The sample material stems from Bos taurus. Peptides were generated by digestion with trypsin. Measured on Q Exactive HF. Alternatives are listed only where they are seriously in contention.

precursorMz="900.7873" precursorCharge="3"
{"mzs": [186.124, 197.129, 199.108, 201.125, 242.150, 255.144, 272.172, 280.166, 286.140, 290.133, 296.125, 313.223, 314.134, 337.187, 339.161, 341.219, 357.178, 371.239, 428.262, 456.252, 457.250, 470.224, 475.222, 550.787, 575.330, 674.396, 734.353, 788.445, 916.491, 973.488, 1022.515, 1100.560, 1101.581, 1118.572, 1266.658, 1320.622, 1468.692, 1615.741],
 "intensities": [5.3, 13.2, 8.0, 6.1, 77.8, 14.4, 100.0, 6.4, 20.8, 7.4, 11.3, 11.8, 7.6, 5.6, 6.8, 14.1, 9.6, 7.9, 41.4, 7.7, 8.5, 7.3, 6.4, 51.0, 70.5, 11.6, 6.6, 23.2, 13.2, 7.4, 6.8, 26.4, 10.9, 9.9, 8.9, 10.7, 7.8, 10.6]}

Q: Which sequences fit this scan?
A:
1. GIAVDPTVGYLFFSDW[Oxidation]QNVFGVPR (prob. 90%)

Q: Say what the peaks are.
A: 272.17 y2, 371.24 y3, 186.12 y3^2+, 428.26 y4, 575.33 y5, 674.40 y6, 788.45 y7, 916.49 y8, 1118.57 y9, 1320.62 y11, 734.35 y12^2+, 242.15 b3, 341.22 b4, 456.25 b5, 973.49 b10, 255.14 y2-17, 313.22 a4, 197.13 internal VP, 199.11 internal PT, 201.13 internal TV, 286.14 internal AVD, 296.13 internal DPT-18, 314.13 internal DPT